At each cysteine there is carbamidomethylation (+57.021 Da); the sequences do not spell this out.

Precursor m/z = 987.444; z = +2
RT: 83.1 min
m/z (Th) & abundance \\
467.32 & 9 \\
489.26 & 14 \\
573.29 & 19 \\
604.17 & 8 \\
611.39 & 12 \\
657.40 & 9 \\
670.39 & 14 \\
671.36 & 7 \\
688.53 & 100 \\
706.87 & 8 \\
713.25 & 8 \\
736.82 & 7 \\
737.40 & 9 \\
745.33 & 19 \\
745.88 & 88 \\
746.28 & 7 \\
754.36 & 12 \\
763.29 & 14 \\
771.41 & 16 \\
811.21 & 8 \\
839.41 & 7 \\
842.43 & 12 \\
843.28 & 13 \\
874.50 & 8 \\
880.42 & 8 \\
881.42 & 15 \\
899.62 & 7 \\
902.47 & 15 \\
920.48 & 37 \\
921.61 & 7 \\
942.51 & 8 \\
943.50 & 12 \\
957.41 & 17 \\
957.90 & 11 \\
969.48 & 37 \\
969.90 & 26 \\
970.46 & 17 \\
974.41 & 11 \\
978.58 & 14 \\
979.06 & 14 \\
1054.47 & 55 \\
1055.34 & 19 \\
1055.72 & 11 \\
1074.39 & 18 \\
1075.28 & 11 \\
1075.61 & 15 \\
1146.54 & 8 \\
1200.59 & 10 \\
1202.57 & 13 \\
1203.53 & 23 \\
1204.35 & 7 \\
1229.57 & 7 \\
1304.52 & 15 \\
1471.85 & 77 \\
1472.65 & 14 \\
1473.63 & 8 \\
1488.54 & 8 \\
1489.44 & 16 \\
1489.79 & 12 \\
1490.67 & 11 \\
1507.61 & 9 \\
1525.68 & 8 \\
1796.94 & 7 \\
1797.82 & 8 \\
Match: VFSDPSSSLPDACTTSFR
Estimated confidence: very likely
Could also be: none
PTMs: only the fixed ones
Intensity explained: 26%
Bonds covered: 6 of 17
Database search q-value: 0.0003
Organism: Prymnesium parvum
Neutral mass: 1972.873 Da
Order taken from the database: V1-D4, P5-L9, T14-R18
Fragment ions: 611.39 = y5 | 754.36 = y6-17 or y14-18^2+ | 763.29 = y14^2+ | 771.41 = y6 | 842.43 = y7 | 902.47 = b9-18 | 920.48 = b9 | 921.61 = b9 13C | 957.41 = y8 | 978.58 = parent-18^2+ | 1054.47 = y9 | 1055.34 = y9 13C | 1203.53 = b12 | 1204.35 = b12 13C | 1507.61 = y14-18 | 1525.68 = y14

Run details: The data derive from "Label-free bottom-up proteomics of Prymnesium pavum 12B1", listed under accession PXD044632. Sample from Prymnesium parvum. Enzymatic digestion was performed using trypsin. The instrument in this experiment was Orbitrap Fusion; ions were fragmented by CID. Low-resolution MS/MS; allow 0.5 m/z on fragment masses.